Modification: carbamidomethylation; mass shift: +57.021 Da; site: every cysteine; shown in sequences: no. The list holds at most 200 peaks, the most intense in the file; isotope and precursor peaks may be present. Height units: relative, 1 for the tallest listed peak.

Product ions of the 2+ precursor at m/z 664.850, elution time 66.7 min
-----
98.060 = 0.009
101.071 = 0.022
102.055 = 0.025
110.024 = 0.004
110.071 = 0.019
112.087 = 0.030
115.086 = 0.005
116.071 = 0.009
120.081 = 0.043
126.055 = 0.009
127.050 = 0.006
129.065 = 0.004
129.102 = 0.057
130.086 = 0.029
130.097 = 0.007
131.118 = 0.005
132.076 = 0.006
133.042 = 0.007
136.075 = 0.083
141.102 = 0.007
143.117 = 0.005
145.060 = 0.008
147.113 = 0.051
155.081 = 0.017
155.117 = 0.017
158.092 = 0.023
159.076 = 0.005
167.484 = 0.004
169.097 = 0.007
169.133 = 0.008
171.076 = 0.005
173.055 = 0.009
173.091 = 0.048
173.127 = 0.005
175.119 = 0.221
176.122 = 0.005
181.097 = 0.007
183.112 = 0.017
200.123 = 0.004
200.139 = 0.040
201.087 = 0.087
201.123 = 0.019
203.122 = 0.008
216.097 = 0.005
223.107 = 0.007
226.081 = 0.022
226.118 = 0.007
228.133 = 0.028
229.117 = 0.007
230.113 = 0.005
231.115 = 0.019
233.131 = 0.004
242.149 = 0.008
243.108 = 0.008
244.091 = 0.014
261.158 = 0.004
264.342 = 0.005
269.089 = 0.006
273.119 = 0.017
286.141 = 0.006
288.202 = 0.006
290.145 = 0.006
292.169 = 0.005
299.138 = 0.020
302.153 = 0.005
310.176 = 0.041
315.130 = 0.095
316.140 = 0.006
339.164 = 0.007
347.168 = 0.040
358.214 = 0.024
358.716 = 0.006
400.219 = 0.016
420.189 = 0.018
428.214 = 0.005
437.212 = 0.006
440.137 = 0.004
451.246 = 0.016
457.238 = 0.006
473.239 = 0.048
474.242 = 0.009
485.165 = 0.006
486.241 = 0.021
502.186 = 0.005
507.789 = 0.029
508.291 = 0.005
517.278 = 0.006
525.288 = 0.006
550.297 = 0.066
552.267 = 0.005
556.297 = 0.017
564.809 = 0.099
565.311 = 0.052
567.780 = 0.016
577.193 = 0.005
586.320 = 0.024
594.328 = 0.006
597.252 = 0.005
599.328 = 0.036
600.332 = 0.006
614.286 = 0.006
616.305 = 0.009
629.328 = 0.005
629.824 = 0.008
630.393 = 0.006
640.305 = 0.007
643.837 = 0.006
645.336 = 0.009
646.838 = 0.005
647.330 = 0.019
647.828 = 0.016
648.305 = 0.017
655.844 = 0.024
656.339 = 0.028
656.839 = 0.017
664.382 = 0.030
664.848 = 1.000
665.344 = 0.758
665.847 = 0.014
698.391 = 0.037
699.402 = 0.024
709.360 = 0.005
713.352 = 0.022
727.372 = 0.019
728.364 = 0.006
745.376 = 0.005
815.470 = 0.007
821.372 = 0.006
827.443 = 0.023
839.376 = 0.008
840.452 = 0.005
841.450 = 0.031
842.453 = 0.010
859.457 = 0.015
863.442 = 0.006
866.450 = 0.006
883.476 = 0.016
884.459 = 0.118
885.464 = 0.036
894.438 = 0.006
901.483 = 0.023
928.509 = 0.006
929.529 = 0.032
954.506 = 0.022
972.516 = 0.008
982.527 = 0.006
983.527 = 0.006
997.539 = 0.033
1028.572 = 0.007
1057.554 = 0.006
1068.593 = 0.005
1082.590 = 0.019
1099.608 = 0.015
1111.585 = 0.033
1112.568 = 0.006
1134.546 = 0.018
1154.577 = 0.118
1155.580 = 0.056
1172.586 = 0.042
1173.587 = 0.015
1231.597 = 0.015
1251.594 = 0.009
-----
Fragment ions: y1 +R = 175.119 | y2 +D = 290.145 | y3 +G = 347.168 | y6 2+ +VLR = 358.214 | y8 +GE = 901.483 | y8 2+ = 451.246 | y9 2+ +L = 507.789 | y10 2+ +N = 564.809 | y11 2+ +E = 629.328 | b2 +AE = 201.087 | b3 +N = 315.130 | b4 +L = 428.214 | b7 +GEV = 713.352 | b9 +LR = 982.527 | b11 +GD = 1154.577 | y1-NH3 = 158.092 | y2-NH3 = 273.119 | y4-NH3 = 486.241 | y5-NH3 = 599.328 | y6-NH3 = 698.391 | y7-NH3 = 827.443 | y8-H2O = 883.476 | y8-NH3 = 884.459 | y9-NH3 = 997.539 | y10-NH3 = 1111.585 | y10-NH3 2+ = 556.297 | b6-NH3 = 597.252 | a2 = 173.091 | a4 = 400.219 | prec-H2O 2+ = 655.844 | prec-NH3 2+ = 656.339 | prec 2+ = 664.848 | int GD-CO = 145.060 | int GD = 173.055 | int NL-CO = 200.139 | int EV-CO = 201.123 | int EN-CO = 216.097 | int EN-H2O = 226.081 | int NL = 228.133 | int EV = 229.117 | int EN = 244.091 | int GEV = 286.141 | immonium E = 102.055 | immonium R-NH3 = 112.087 | y1 13C = 176.122 | y6 2+ 13C = 358.716 | y9 2+ 13C = 508.291 | y10 2+ 13C = 565.311 | y5-NH3 13C = 600.332 | y11 2+ 13C = 629.824 | prec-NH3 2+ 13C = 656.839 | prec 2+ 13C = 665.344 | prec 2+ 13C2 = 665.847 | y8-NH3 13C = 885.464 | b9 13C = 983.527 | b11 13C = 1155.580
ID: AENLGEVLRGDR (confident)
Mods: none; Molecular formula: C54H93N19O20; Matched intensity: 71%; Bonds covered: 9 of 11; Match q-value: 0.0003; Protein: Transmembrane 9 superfamily member (MEDL_4749, A0A8S3Q065); Position in protein: 80-91; Protein's organism: Mytilus edulis; Precursor neutral mass: 1327.685 Da

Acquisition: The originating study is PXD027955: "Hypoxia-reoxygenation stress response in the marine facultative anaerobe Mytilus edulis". Taxon: Mytilus edulis. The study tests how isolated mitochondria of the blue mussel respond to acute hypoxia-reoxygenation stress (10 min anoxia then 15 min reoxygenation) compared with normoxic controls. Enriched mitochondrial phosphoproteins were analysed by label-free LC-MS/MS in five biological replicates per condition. Experimental condition: material: digestive gland mitochondria; extract: phosphoprotein enrichment; treatment: hypoxia-reoxygenation (10 min anoxia, 15 min reoxygenation). Peptides were generated by digestion with trypsin. Source instrument: Q Exactive.